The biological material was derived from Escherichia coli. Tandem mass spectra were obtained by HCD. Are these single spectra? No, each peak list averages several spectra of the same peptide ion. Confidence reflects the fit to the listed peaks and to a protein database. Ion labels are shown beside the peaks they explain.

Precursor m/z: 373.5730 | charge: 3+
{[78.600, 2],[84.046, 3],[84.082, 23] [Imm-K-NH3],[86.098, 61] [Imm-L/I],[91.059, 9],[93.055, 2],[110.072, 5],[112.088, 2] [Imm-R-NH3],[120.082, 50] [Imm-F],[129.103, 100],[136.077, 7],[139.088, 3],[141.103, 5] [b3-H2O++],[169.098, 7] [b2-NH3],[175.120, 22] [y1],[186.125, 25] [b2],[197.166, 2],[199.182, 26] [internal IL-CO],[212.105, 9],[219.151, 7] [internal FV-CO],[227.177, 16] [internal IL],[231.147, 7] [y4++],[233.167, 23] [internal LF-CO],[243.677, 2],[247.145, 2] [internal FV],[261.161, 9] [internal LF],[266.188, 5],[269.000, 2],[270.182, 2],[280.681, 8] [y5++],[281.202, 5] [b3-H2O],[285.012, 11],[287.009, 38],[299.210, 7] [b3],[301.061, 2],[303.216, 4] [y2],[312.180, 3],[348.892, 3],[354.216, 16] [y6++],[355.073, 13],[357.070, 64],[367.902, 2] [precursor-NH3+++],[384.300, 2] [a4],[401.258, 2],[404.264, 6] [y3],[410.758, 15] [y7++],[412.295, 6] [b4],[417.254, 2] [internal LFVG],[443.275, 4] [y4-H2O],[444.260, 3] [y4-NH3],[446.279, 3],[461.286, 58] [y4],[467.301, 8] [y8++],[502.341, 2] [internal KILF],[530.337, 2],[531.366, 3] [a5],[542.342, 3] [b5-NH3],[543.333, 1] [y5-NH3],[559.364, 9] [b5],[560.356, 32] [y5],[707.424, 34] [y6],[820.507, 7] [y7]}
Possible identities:
1. GKILFVGTKR	high, 99%
Chemical formula: C52H91N15O12 | Matched intensity: 64% | Cleavages seen: 8 of 9 | Taxon: Escherichia coli